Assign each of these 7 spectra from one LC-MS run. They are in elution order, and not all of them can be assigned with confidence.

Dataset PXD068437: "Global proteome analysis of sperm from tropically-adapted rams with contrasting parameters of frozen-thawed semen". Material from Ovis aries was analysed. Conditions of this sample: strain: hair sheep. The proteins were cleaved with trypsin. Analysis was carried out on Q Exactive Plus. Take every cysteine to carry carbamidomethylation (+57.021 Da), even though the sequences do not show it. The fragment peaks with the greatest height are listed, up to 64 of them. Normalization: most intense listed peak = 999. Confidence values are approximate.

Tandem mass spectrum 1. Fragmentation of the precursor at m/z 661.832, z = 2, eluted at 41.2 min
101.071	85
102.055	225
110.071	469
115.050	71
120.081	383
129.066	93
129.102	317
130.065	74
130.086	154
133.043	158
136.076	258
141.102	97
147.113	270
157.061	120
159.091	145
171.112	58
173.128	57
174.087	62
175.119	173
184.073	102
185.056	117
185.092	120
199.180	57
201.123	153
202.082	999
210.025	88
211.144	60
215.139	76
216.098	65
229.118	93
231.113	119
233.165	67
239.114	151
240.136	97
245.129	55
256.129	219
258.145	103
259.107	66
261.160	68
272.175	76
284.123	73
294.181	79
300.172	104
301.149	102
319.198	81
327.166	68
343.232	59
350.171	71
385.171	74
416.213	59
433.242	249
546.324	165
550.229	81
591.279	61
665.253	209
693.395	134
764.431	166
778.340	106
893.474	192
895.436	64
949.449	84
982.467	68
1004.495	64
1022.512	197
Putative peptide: SNVEEAFINTAK (prob. 0.99)
Monoisotopic mass: 1321.6514 Da
Intensity explained: 52%
Explained peaks: 202.082 b2, 120.081 immonium F, 129.102 y1-H2O, 147.113 y1, 433.242 y4, 102.055 immonium E, 1022.512 y9, 893.474 y8, 764.431 y7, 546.324 y5, 130.086 y1-NH3, 201.123 y2-NH3, 693.395 y6, 185.056 b2-NH3, 301.149 b3, 184.073 b2-H2O, 229.118 VE internal, 319.198 y3, 284.123 b3-NH3, 261.160 FI internal, 233.165 FI-CO internal, 216.098 NT internal, 1004.495 y9-H2O, 174.087 a2, 416.213 y4-NH3

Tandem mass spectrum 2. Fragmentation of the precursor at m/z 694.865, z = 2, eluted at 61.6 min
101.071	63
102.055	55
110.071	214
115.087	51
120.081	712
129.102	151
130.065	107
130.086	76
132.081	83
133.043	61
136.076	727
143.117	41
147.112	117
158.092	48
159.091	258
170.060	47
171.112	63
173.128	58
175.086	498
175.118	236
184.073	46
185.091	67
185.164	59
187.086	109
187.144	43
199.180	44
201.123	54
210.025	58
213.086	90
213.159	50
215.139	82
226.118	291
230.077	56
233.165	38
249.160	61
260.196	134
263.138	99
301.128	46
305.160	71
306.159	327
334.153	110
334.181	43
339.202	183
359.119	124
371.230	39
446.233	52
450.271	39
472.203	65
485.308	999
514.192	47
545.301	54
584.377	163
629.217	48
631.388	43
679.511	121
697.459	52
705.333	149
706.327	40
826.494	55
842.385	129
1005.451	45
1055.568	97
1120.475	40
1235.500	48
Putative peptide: FWNDEIVPQIK (prob. 0.99)
Monoisotopic mass: 1387.7136 Da
Intensity explained: 46%
Explained peaks: 485.308 y4, 120.081 immonium F, 306.159 a2, 159.091 immonium W, 339.202 PQI internal, 584.377 y5, 129.102 y1-H2O, 260.196 y2, 359.119 NDE internal, 147.112 y1, 334.153 b2, 1055.568 y9, 130.086 y1-NH3, 472.203 NDEI internal, 101.071 immonium Q, 826.494 y7, 102.055 immonium E, 697.459 y6, 371.230 y3-NH3

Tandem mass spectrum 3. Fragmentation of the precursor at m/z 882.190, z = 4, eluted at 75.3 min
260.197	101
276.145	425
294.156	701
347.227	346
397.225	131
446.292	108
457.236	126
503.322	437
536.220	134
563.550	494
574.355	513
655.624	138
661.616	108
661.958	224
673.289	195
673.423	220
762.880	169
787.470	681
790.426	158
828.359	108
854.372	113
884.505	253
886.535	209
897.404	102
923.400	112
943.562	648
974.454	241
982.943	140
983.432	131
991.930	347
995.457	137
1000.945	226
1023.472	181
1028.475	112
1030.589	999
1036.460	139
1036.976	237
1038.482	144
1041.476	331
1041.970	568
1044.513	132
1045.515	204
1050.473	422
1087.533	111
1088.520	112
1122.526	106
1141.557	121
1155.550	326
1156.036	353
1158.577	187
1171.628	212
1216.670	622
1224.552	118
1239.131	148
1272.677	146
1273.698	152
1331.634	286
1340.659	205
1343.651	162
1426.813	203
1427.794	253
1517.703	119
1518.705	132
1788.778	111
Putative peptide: GVHPSSCHGWIIGEHGDSSVPLWSGVNVAGVSLK (prob. 0.90)
Monoisotopic mass: 3524.7259 Da
Intensity explained: 57%
Explained peaks: 1030.589 y11, 294.156 b3, 787.470 y8, 943.562 y10, 1216.670 y12, 1041.970 b20-H2O²⁺ M+1, 574.355 y6, 503.322 y5, 276.145 b3-H2O, 1050.473 b20²⁺, 991.930 b19-H2O²⁺, 347.227 y3, 1041.476 b20-H2O²⁺, 1155.550 b22²⁺, 1331.634 b12, 1000.945 b19²⁺, 673.423 y7, 886.535 y9, 1426.813 y14, 1518.705 b14 M+1, 397.225 PLW internal, 1517.703 b14, 446.292 y4, 260.197 y2

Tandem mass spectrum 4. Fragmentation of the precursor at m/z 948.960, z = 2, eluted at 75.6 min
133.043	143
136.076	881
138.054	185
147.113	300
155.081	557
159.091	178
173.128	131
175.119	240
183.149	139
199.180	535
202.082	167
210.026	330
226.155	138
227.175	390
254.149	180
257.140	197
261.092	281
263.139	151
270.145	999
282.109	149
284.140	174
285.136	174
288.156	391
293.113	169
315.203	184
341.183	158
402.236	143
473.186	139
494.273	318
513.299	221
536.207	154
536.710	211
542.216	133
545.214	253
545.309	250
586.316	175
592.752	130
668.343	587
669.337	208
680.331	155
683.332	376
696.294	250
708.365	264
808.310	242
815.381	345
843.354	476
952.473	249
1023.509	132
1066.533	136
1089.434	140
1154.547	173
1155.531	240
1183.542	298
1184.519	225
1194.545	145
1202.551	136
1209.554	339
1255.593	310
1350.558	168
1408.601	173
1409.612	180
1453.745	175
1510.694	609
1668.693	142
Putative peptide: SSLVPGFPCHFPFNYK (prob. 0.70)
Explained peaks: 270.145 b3-H2O, 136.076 immonium Y, 1510.694 y12, 668.343 y5, 288.156 b3, 1209.554 y9, 147.113 y1, 696.294 PGFPCH internal, 952.473 y7, 254.149 VPG internal, 133.043 immonium C(cam), 542.216 FPCH internal

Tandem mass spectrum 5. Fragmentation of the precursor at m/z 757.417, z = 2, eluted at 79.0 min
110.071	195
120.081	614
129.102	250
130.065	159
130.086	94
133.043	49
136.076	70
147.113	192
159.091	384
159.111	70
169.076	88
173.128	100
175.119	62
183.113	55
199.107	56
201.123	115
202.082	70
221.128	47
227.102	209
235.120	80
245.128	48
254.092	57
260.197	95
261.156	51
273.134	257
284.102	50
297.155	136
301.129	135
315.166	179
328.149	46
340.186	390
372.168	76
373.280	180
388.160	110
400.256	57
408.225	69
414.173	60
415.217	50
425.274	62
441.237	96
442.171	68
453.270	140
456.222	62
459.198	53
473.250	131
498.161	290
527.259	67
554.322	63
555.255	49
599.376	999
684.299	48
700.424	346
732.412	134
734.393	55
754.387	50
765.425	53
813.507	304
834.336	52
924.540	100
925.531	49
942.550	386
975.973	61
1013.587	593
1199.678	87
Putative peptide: LSNWAELTPELLK (prob. 0.99)
Monoisotopic mass: 1512.8188 Da
Intensity explained: 67%
Explained peaks: 599.376 y5, 1013.587 y9, 340.186 PEL internal, 942.550 y8, 159.091 immonium W, 700.424 y6, 813.507 y7, 273.134 NW-CO internal, 129.102 y1-H2O, 227.102 PE internal, 147.113 y1, 373.280 y3, 315.166 b3, 453.270 PELL internal, 297.155 b3-H2O, 301.129 NW internal, 201.123 b2, 388.160 SNW internal, 173.128 a2, 924.540 y8-H2O, 441.237 ELTP internal, 260.197 y2, 130.086 y1-NH3, 372.168 NWA internal, 202.082 SN internal, 199.107 TP internal, 183.113 b2-H2O, 459.198 SNWA internal, 415.217 AELT internal, 555.255 b5-NH3, 925.531 y8-NH3, 684.299 b6-NH3, 328.149 TPE internal

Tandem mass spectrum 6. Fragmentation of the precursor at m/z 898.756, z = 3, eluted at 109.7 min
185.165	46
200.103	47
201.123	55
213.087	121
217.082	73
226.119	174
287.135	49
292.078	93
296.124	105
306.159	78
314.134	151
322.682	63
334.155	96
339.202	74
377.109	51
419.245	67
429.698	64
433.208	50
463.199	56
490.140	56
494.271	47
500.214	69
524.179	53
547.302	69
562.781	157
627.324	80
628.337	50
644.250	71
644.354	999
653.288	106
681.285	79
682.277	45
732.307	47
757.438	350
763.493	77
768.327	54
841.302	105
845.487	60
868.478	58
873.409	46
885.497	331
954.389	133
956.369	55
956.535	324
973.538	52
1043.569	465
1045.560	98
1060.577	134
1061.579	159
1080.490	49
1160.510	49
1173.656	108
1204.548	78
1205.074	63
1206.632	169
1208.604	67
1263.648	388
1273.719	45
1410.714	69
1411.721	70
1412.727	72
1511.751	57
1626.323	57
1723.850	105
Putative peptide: MCSEFWLP(ox)DTFGYSAQLPQIMR as its M+1 isotope (prob. 0.85) / MCSEFW(ox)LPDTFGYSAQLPQIMR as its M+1 isotope (prob. 0.05)
Monoisotopic mass: 2692.2124 Da
Intensity explained: 65%
Explained peaks (top candidate): 644.354 y5, 1043.569 y9, 1263.648 y11, 757.438 y6, 885.497 y7, 956.535 y8, 226.119 PQ internal, 1206.632 y10, 954.389 b7, 841.302 b6, 334.155 FW internal, 292.078 b2, 627.324 y5-NH3, 306.159 y2, 339.202 QLP internal, 217.082 SE internal, 1412.727 y12 M+2, 1411.721 y12 M+1, 547.302 y4, 1410.714 y12, 419.245 y3, 322.682 y5²⁺, 868.478 y7-NH3, 1511.751 y13, 463.199 EFW internal, 490.140 b4-H2O, 524.179 CSEF internal, 377.109 CSE internal, 287.135 SAQ internal, 200.103 AQ internal

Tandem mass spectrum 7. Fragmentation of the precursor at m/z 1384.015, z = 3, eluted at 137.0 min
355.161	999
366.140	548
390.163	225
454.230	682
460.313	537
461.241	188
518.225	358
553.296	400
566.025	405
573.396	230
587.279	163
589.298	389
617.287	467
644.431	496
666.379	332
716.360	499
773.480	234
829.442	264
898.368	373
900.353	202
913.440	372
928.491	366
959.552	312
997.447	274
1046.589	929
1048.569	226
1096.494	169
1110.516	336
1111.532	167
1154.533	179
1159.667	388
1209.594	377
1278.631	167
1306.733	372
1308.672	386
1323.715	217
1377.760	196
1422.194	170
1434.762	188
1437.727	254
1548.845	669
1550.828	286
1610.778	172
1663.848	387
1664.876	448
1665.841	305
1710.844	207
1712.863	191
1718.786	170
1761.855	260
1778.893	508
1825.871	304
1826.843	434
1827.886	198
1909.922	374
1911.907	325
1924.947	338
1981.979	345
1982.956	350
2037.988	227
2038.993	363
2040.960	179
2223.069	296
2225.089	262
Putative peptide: YPEQVVLVSGHLDSWDVGQGAMDDGGGAFISWEALSLIK as its M+3 isotope (prob. 0.99)
Monoisotopic mass: 4146.0044 Da
Intensity explained: 61%
Explained peaks: 355.161 PEQ internal, 1046.589 y9, 454.230 PEQV internal, 1548.845 y15, 460.313 y4, 1778.893 y17, 716.360 b6, 644.431 y6, 617.287 b5, 553.296 PEQVV internal, 589.298 a5, 1159.667 y10, 1663.848 y16, 1909.922 y18, 913.440 b16²⁺, 1306.733 y11, 2038.993 y20 M+1, 518.225 b4, 1981.979 b18, 1924.947 b17, 666.379 PEQVVL internal, 959.552 y8, 1825.871 b16, 2223.069 y22, 829.442 b7, 1761.855 y17-NH3, 1437.727 b13, 773.480 y7, 573.396 y5, 2037.988 y20, 390.163 b3, 1710.844 b15, 1377.760 y12